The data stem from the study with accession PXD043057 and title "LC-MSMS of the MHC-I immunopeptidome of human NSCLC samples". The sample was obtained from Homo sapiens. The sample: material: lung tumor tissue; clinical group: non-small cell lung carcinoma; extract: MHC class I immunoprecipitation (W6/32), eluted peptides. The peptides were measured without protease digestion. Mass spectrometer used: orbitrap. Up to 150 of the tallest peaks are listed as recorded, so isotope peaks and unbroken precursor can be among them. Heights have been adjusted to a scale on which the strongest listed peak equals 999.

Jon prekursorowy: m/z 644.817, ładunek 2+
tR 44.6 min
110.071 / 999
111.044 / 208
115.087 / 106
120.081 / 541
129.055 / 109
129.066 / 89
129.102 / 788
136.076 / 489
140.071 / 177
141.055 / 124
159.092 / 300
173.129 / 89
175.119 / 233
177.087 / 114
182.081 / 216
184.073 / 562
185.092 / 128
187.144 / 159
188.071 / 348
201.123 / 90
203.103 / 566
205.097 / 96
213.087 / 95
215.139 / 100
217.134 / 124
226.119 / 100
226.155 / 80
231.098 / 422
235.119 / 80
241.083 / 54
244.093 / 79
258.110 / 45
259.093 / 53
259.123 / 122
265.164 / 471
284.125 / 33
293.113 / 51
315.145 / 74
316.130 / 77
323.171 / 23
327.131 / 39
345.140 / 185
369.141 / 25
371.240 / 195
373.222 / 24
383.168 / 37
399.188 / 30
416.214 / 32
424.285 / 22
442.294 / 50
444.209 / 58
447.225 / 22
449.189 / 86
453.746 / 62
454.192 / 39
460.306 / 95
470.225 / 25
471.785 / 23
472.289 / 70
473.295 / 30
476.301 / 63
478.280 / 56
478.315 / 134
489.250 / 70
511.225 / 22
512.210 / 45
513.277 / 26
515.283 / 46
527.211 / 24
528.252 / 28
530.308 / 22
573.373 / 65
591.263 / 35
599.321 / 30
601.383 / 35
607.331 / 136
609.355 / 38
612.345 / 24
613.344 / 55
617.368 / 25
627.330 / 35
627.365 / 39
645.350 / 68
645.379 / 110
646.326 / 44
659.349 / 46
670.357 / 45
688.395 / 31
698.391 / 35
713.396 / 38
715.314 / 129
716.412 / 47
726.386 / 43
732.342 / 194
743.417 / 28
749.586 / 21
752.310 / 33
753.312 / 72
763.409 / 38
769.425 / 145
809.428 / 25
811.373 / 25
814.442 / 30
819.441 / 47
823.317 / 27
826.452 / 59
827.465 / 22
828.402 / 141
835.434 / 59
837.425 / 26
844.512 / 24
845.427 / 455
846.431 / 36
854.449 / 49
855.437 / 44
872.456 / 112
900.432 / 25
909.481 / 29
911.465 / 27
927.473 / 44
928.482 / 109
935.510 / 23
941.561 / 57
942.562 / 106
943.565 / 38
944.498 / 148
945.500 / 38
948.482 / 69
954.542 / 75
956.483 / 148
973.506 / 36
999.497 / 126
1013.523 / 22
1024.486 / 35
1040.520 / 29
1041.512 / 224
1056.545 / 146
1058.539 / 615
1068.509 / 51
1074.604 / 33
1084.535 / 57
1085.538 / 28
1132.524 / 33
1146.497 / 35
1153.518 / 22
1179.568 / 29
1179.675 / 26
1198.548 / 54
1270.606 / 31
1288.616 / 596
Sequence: TENVIRENQW [0.99]
Modified residues: none
Elemental formula: C55H85N17O19
Calculated monoisotopic mass: 1287.6208 Da
Explained intensity: 28%
Protein: F-box only protein 10 (FBXO10, Q9UK96)
Measured neutral mass: 1287.619 Da
Order not shown by the fragments: T1-E2, E7-N8
Peak labels: y8 at 1058.539, a2 at 203.103, y6 at 845.427, b2 at 231.098, imm. W at 159.092, y8-NH3 at 1041.512, y5 at 732.342, b3 at 345.140, y7 at 944.498, b8 at 956.483, a9 at 1056.545, y6-NH3 at 828.402, y5-NH3 at 715.314, a8 at 928.482, y1 at 205.097, b2-H2O at 213.087, y2-NH3 at 316.130, y2-H2O at 315.145, b4 at 444.209, b9 at 1084.535, y7-NH3 at 927.473, b3-H2O at 327.131, b6 at 713.396, y7 isotope at 945.500, y6 isotope at 846.431, a4 at 416.214, y8-H2O at 1040.520, int RENQ at 528.252, b9 isotope at 1085.538, int IREN at 513.277